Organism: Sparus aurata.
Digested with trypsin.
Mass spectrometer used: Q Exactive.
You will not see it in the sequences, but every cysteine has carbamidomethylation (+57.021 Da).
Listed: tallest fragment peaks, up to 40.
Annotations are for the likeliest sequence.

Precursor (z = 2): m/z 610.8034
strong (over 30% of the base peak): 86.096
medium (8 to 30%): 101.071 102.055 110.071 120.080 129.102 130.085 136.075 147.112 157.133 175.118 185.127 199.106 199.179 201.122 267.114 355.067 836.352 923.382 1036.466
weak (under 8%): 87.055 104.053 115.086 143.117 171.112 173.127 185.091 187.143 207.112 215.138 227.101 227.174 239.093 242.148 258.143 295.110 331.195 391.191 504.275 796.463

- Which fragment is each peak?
  175.12 is y_1, 391.19 is y_3, 504.28 is y_4, 836.35 is y_7, 923.38 is y_8, 1036.47 is y_9, 185.13 is b_2, 157.13 is a_2, 173.13 is LS-CO internal, 199.18 is LL-CO internal, 201.12 is LS internal, 227.17 is LL internal, 258.14 is LSG internal, 86.10 is immonium L/I, 102.06 is immonium E

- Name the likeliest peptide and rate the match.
  ALLSGCDLSER (very high, 99%)

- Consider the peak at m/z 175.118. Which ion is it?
  It is y_1 at m/z 175.118: the last residue (R), charge 1+.